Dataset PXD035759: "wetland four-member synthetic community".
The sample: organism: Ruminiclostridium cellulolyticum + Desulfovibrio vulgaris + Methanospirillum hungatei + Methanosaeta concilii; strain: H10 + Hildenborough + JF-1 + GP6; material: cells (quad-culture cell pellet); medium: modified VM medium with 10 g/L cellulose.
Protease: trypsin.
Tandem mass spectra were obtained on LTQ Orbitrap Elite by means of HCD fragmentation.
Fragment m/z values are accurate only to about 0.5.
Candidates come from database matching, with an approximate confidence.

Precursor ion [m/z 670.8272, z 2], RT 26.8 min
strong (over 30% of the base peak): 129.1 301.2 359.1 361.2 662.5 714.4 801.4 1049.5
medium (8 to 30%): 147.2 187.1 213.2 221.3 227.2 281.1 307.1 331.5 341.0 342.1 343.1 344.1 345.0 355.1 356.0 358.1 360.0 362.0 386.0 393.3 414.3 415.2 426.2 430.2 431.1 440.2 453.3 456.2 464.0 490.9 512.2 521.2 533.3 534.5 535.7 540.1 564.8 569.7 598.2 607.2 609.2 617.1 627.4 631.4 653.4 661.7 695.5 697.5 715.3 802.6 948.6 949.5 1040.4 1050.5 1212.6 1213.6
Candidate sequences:
- KYTFSPSDNPGK - 0.99
Modified residues: none | Formula: C60H89N15O20 | Error: -0.7 ppm | Explained intensity: 36% | Backbone bonds with an ion: 8 of 11 | Protein match: GerMN domain-containing protein (Ccel_2460, B8I624) | Taxon: Ruminiclostridium cellulolyticum | Stretches of unproven order: P6-D8, P10-G11
Annotated peaks: {"y1-H2O": 129.1, "y7": 714.4, "y10": 1049.5, "y8": 801.4, "y3": 301.2, "b3": 393.3, "y10 iso1": 1050.5, "y11": 1212.6, "y4": 415.2, "y9": 948.6, "b5": 627.4, "y11 iso1": 1213.6, "y1": 147.2, "y7 iso1": 715.3, "b9": 1040.4}